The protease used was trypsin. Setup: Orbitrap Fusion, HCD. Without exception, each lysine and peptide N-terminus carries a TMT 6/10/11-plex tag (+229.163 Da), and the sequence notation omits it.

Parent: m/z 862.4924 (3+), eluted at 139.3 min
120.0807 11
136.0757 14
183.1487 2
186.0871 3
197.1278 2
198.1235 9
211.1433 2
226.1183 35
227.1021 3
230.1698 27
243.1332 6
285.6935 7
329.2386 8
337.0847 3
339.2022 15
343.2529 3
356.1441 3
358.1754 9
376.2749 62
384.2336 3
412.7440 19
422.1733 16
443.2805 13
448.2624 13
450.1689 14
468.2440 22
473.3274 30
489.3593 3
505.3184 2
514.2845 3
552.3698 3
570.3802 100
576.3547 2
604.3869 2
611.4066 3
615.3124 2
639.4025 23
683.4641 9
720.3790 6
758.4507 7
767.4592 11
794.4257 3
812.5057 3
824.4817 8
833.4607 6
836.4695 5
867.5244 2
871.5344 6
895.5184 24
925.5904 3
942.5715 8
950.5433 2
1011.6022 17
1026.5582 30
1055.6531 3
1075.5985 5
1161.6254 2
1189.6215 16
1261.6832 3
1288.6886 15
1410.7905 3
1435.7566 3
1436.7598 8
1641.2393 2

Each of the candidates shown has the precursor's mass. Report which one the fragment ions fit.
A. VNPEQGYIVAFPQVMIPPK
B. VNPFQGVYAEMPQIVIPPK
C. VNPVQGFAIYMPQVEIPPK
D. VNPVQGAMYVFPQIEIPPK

D: VNPVQGAMYVFPQIEIPPK. Match counts for b and y ions: 7 for A, 7 for B, 11 for C and 17 for D.

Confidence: 0.99
Assignments:
120.0807,immonium F
136.0757,immonium Y
183.1487,internal-IP-CO
186.0871,internal-QG
197.1278,internal-PV
198.1235,internal-PQ-CO
211.1433,internal-IP
226.1183,internal-PQ
230.1698,whole tag
243.1332,internal-IE
285.6935,y3++
329.2386,b1
339.2022,internal-PQI
376.2749,y1
443.2805,b2
468.2440,internal-PQIE
473.3274,y2
552.3698,y3-H2O
570.3802,y3
611.4066,a4
639.4025,b4
683.4641,y4
767.4592,b5
812.5057,y5
824.4817,b6
867.5244,a7
895.5184,b7
925.5904,y6
1026.5582,b8
1161.6254,a9
1189.6215,b9
1288.6886,b10
1435.7566,b11